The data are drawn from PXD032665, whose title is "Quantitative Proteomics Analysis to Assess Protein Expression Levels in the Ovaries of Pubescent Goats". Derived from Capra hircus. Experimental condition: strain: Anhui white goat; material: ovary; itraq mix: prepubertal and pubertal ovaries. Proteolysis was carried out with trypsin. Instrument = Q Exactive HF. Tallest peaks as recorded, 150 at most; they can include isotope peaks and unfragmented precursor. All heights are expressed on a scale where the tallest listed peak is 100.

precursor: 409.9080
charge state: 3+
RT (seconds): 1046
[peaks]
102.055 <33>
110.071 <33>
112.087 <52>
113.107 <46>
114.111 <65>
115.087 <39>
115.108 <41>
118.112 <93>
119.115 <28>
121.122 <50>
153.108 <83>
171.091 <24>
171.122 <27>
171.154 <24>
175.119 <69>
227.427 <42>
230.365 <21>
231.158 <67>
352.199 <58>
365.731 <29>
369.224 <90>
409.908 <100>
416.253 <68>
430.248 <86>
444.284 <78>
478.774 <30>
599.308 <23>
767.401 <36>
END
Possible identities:
1) (itraq8)-RPATEPPR (prob. 99%)
PTMs: an iTRAQ 8-plex tag on the N-terminus | Elemental formula: C46[13C]7H90N17[15N]O15 | Theoretical neutral mass: 1226.7038 Da | Bonds covered: 6 of 7 | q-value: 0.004 | From protein: Vacuolar fusion protein MON1 homolog (MON1A, A0A8C2Y4C5) | Neutral mass: 1226.702 Da | Residues the ladder does not order: P2-A3
What each peak is: 409.91 parent+++, 118.11 tag reporter, 369.22 y_3, 430.25 b_5++, 175.12 y_1, 231.16 b_1++, 114.11 tag reporter, 352.20 y_3-NH3, 112.09 R-NH3 immonium, 121.12 tag reporter, 113.11 tag reporter, 115.11 tag reporter, 767.40 y_7, 102.06 E immonium, 478.77 b_6++, 365.73 b_4++, 119.12 tag reporter, 599.31 y_5